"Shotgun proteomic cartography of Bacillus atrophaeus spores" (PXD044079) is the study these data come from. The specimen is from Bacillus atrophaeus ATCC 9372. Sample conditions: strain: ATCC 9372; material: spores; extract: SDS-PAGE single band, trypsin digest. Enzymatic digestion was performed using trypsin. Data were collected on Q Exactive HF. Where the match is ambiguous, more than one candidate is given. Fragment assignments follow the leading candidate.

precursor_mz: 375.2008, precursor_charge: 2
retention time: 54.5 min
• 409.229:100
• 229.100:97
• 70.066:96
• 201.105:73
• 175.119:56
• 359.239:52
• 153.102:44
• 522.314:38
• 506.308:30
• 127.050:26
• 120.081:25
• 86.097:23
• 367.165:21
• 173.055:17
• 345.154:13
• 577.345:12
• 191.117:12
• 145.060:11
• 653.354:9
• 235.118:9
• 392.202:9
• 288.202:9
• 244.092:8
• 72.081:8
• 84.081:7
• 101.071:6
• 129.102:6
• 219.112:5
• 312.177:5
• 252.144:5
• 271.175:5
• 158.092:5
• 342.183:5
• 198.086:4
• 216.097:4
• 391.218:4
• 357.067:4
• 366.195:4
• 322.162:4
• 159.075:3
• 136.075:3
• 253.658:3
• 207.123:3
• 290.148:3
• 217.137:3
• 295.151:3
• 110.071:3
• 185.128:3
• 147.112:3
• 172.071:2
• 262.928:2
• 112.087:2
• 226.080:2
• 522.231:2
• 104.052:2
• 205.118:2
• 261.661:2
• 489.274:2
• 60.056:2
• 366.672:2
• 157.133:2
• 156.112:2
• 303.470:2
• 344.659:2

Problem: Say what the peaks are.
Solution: y(1) at 175.119, y(2) at 288.202, y(3) at 359.239, y(4) at 506.308, y(4)^2 at 253.658, y(5) at 577.345, b(2) at 173.055, b(3) at 244.092, y(1)-NH3 at 158.092, y(2)-NH3 at 271.175, b(3)-H2O at 226.080, a(2) at 145.060, a(3) at 216.097, prec-H2O^2 at 366.195, internal AFA at 290.148, imm L/I at 86.097, imm R-NH3 at 112.087, imm F at 120.081

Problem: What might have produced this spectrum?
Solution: GDAFALR (prob. 0.99)

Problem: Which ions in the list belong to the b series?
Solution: b2 and b3.

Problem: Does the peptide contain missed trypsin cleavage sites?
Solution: No missed sites.

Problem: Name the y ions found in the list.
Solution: y1, y2, y3, y4 and y5.